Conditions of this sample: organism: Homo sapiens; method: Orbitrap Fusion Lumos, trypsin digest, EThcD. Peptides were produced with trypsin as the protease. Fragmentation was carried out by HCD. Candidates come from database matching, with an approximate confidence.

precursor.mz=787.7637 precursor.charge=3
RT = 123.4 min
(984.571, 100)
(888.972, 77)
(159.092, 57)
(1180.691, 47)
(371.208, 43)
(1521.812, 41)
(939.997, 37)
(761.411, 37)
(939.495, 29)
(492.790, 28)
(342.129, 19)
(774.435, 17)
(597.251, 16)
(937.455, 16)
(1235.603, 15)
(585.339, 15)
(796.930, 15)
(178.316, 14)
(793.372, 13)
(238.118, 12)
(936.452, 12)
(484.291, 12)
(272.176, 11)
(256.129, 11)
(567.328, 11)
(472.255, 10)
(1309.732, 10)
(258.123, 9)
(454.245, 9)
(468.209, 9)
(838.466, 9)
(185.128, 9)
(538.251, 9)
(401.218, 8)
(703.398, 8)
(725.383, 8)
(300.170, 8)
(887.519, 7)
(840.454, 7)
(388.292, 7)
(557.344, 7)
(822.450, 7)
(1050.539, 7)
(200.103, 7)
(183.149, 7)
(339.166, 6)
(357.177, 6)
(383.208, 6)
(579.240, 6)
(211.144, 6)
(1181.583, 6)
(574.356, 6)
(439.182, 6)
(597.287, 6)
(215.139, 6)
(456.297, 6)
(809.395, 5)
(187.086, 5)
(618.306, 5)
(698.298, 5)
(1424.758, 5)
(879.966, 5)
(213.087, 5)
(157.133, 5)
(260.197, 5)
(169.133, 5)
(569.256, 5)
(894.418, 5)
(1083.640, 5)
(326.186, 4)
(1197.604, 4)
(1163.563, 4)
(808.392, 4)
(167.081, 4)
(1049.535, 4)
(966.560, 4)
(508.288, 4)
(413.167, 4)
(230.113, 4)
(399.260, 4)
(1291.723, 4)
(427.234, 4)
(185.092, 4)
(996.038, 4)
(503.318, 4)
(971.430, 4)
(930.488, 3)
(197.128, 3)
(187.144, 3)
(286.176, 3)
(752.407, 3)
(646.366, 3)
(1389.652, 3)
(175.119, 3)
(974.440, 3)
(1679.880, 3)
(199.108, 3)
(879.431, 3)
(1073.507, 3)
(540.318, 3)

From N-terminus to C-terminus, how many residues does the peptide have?
Its length is 22 residues.

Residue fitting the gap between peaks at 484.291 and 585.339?
The match is threonine (T): gap 101.048, residue mass 101.048.

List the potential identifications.
LAWLTPSAPDEPVPLAEADKLK (confidence 99%)

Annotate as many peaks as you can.
260.197 → y2
388.292 → y3
503.318 → y4
574.356 → y5
703.398 → y6
774.435 → y7
887.519 → y8
984.571 → y9
492.790 → y9(2+)
1083.640 → y10
1180.691 → y11
1309.732 → y12
1424.758 → y13
1521.812 → y14
761.411 → y14(2+)
796.930 → y15(2+)
1679.880 → y16
888.972 → y17(2+)
939.495 → y18(2+)
996.038 → y19(2+)
185.128 → b2
371.208 → b3
484.291 → b4
585.339 → b5
840.454 → b8
1181.583 → b11
966.560 → y9-H2O
1291.723 → y12-H2O
646.366 → y12-H2O(2+)
752.407 → y14-H2O(2+)
879.966 → y17-H2O(2+)
930.488 → y18-H2O(2+)
567.328 → b5-H2O
822.450 → b8-H2O
1163.563 → b11-H2O
157.133 → a2
456.297 → a4
557.344 → a5
167.081 → PS-H2O internal
169.133 → PV-CO internal
183.149 → PL-CO internal
185.092 → PS internal
187.144 → LT-CO internal
197.128 → PV internal
199.108 → TP internal
211.144 → PL internal
213.087 → PD internal
215.139 → LT internal
238.118 → PSA-H2O internal
256.129 → PSA internal
258.123 → AW internal
272.176 → WL-CO internal
300.170 → WL internal
342.129 → PDE internal
357.177 → TPSA internal
383.208 → WLT-H2O internal
401.218 → WLT internal
413.167 → APDE internal
439.182 → PDEP internal
468.209 → PSAPD internal
472.255 → AWLT internal
538.251 → PDEPV internal
597.251 → PSAPDE internal
597.287 → PLAEAD internal
159.092 → immonium W
939.997 → y18(2+) M+1

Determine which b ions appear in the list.
b2, b3, b4, b5, b8 and b11.

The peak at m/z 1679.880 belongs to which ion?
The peak at m/z 1679.880 is the ion y16, which here means the last 16 residues (SAPDEPVPLAEADKLK), charge 1+.